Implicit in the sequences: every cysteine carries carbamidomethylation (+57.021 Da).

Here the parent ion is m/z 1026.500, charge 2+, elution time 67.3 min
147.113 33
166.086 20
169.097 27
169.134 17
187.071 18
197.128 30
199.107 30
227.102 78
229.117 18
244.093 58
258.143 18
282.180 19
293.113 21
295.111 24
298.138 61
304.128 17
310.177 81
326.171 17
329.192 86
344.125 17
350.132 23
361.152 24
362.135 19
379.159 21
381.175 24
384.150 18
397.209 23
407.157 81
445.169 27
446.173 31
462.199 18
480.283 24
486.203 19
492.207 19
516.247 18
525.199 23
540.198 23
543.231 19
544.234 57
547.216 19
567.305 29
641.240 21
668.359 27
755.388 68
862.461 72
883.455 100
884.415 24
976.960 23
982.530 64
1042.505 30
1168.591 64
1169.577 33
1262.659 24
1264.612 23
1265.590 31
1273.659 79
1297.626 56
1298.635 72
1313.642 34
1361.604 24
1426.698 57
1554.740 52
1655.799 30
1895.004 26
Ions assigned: y1+ (147.11), y2+ (310.18), y4+ (480.28), y5+ (567.31), y6+ (668.36), y7+ (755.39), y8+ (883.46), y9+ (982.53), y10+ (1168.59), y12+ (1426.70), y13+ (1554.74), y14+ (1655.80), y17++ (976.96), b2+ (197.13), b3+ (326.17), b4+ (397.21), b8+ (884.42), b11+ (1297.63), a2+ (169.13), internal-SGL (258.14), internal-PEA (298.14), internal-EEW (445.17), b11+ isotope (1298.64)
Sequence: VPEATQEEWVQSTSGLYK [0.99]
Modifications: none
Monoisotopic mass: 2050.9848 Da
Share of listed intensity explained: 44%
Bond coverage: 15 of 17
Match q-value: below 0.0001
Protein: ATP-dependent Clp protease proteolytic subunit (PANT1444_LOCUS7693, A0A7S0HKU4)
Position in protein: 58-75
Taxon: Phaeocystis antarctica

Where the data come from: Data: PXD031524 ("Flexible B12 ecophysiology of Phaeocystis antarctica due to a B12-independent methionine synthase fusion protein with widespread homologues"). This sample is of Phaeocystis antarctica origin. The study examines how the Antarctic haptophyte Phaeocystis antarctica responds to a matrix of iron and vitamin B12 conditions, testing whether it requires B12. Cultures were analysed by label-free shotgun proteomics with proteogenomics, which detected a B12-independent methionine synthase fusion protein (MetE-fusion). Peptides were produced with trypsin as the protease. For these measurements the instrument was Q Exactive.